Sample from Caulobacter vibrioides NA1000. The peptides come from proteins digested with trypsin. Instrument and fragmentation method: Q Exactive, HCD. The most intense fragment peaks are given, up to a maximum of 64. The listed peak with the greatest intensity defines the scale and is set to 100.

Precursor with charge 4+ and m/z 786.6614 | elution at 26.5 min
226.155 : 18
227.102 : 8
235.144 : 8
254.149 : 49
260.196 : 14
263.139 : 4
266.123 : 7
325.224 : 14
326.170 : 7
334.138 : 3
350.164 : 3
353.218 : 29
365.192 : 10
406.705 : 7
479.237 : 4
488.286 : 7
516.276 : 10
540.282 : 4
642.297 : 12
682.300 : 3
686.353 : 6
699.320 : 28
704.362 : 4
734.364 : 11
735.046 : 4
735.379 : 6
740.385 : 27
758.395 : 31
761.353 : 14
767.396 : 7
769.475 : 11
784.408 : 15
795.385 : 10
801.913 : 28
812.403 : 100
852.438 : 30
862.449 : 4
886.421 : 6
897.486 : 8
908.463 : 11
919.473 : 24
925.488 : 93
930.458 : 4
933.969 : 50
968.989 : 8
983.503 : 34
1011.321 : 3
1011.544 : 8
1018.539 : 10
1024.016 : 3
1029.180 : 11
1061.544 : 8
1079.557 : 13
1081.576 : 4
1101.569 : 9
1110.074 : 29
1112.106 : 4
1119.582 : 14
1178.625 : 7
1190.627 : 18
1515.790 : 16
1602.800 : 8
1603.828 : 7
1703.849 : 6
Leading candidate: AGHVNYGIIPGVVYTSPEVATVGKTEDELK
Conf.: firm, 99%
Formula: C141H223N35O46; Mass error: -0.7 ppm; From protein: Dihydrolipoyl dehydrogenase (CCNA_00346, A0A0H3C3C8); Position in protein: 339-368; Taxon: Caulobacter vibrioides; Neutral mass: 3142.616 Da; Order not fixed by the main ion series: A1-H3, P17-V19, T25-E28, L29-K30
Marked peaks:
ion	m/z
y2	260.196
y6	734.364
y7	862.449
y8	919.473
y9	1018.539
y10	1119.582
y11	1190.627
y14	1515.790
y14^2+	758.395
y15	1602.800
y15^2+	801.913
y16	1703.849
y16^2+	852.438
y17^2+	933.969
y18^2+	983.503
y20^2+	1061.544
y21^2+	1110.074
y21^3+	740.385
b3	266.123
b4	365.192
b5	479.237
b6	642.297
b7	699.320
b7^2+	350.164
b8	812.403
b8^2+	406.705
b9	925.488
b11	1079.557
b11^2+	540.282
b12	1178.625
y10-18	1101.569
b7-17	682.300
b8-17	795.385
b9-17	908.463
b19-17^2+	968.989
a8	784.408
a9	897.486
internal PE	227.102
internal VY-28	235.144
internal PGV	254.149
internal VY	263.139
internal PEV	326.170
internal PGVV	353.218
internal PGVVY	516.276